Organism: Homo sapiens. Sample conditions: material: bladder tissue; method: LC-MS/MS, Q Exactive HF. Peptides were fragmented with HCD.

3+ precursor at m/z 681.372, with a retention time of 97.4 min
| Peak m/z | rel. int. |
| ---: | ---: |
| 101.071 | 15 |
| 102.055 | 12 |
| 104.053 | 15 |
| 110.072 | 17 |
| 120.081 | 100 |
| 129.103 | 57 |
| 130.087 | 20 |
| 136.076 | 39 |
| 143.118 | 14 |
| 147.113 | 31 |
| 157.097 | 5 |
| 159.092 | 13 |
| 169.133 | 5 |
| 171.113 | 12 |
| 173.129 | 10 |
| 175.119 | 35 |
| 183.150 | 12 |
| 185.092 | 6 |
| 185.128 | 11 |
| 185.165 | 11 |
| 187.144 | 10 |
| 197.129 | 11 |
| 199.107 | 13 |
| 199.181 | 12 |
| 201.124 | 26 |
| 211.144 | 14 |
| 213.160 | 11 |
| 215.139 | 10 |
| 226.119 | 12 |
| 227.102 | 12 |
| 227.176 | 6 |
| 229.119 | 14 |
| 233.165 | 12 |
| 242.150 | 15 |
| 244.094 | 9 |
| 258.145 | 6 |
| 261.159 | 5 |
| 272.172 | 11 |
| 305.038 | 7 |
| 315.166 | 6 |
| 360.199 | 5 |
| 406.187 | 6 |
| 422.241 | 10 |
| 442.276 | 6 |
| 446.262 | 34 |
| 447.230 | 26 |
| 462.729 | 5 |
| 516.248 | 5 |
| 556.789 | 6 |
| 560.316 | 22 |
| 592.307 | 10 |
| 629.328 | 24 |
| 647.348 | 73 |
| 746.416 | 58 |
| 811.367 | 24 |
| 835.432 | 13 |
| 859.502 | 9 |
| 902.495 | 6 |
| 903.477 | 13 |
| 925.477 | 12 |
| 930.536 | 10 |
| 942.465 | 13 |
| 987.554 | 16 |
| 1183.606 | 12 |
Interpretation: GSVGGAQNLSALGALVSLSNAR (fairly confident)
Formula: C85H148N28O30
Monoisotopic mass: 2041.0916 Da
Protein match: Proline-, glutamic acid- and leucine-rich protein 1 (PELP1, Q8IZL8)
Protein positions: 77-98
Order not shown by the fragments: G1-A11, N20-A21
What each peak is:
ion	m/z
imm. Q	101.071
y1	175.119
b3-H2O	226.119
int. ALG	242.150
int. NLS	315.166
y3	360.199
y4	447.230
y5	560.316
y6	647.348
y7	746.416
y8	859.502
y9	930.536
b11	942.465
y10	987.554
b14	1183.606